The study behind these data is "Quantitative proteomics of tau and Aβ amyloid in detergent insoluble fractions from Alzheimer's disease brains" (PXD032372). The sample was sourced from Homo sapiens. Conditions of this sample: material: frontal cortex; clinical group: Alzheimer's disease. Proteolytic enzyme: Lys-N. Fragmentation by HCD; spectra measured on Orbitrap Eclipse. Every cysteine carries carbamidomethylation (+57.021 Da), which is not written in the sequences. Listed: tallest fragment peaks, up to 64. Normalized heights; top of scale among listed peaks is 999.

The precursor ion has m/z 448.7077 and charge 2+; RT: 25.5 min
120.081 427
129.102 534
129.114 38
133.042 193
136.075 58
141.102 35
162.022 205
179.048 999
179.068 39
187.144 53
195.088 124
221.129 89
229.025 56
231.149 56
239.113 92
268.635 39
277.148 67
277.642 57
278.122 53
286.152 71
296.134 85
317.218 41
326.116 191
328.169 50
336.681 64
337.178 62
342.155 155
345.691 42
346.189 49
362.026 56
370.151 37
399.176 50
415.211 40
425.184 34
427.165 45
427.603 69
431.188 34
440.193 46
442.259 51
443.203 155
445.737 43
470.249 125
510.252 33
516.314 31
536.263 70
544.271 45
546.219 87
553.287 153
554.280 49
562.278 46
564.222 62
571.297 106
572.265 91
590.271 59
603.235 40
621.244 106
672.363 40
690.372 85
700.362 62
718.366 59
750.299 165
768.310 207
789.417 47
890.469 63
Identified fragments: y1 179.048, y2 326.116, y3 427.165, y4 564.222, y5 621.244, y6 768.310, b4 470.249, b5 571.297, b5^2 286.152, b6 718.366, y5-H2O 603.235, y6-H2O 750.299, b5-H2O 553.287, b5-H2O^2 277.148, b5-NH3^2 277.642, b6-H2O 700.362, a6 690.372, parent-NH3^2 440.193, int. GH 195.088, int. HT 239.113, int. GHT-H2O 278.122, int. GHT 296.134, int. FGH 342.155, int. FGHT 443.203, F immonium 120.081, C(cam) immonium 133.042
Top hit: KFGHTFC
P(correct): 99%
Modifications: only the fixed ones; Formula: C41H57N11O10S; Monoisotopic mass: 895.4011 Da; Error: -0.2 ppm; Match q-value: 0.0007; Source protein: Transcriptional activator protein Pur-alpha (PURA, Q00577); Organism: Homo sapiens; Measured neutral mass: 895.401 Da; Stretches of unproven order: none